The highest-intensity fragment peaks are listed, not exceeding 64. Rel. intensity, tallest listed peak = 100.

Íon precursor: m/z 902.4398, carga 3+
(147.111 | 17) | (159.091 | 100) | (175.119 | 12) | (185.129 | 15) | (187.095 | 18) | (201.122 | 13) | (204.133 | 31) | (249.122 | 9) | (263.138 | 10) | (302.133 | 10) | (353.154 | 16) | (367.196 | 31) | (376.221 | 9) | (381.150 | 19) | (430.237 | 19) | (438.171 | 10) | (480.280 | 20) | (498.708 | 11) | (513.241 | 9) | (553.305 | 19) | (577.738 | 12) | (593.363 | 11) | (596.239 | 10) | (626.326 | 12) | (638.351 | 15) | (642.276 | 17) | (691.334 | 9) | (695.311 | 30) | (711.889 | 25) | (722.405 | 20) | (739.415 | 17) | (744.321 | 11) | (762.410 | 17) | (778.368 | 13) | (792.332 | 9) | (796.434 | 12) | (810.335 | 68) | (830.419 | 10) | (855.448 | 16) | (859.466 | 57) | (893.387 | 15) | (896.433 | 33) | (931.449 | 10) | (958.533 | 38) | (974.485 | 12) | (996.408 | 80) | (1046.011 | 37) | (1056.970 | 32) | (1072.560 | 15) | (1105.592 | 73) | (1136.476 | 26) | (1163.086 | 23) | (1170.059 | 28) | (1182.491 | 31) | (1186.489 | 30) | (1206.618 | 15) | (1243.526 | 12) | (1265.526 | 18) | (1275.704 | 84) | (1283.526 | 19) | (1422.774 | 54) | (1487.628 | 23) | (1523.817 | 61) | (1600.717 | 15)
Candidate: GEGHGSAVDWWTFGIFVHELLYGK
Conf.: 0.99
Mods: none | Matched intensity: 78% | Measured neutral mass: 2704.298 Da | Residues whose order the peaks leave open: G1-H4, S6-A7
Ion assignments:
147.111 y1
159.091 imm(W)
204.133 y2
249.122 int TF
353.154 a4
367.196 y3
381.150 b4
430.237 y7 2+
438.171 b5
480.280 y4
498.708 b10 2+
513.241 int FVHE
553.305 y9 2+
593.363 y5
596.239 b7
638.351 y11 2+
642.276 b12 2+
695.311 b8
711.889 y12 2+
722.405 y6
744.321 b14 2+
762.410 y13 2+
792.332 b9-H2O
810.335 b9
855.448 y14 2+
859.466 y7
896.433 precursor-H2O 3+
958.533 y8
996.408 b10
1056.970 b19 2+
1105.592 y9
1163.086 y20 2+
1170.059 b21 2+
1182.491 b11
1265.526 b12-H2O
1275.704 y11
1283.526 b12
1422.774 y12
1487.628 b14
1523.817 y13
1600.717 b15

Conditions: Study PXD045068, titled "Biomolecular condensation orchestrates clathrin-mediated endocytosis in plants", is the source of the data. The sample under study is from Arabidopsis thaliana. Digestion enzyme: trypsin. Which instrument? Q Exactive.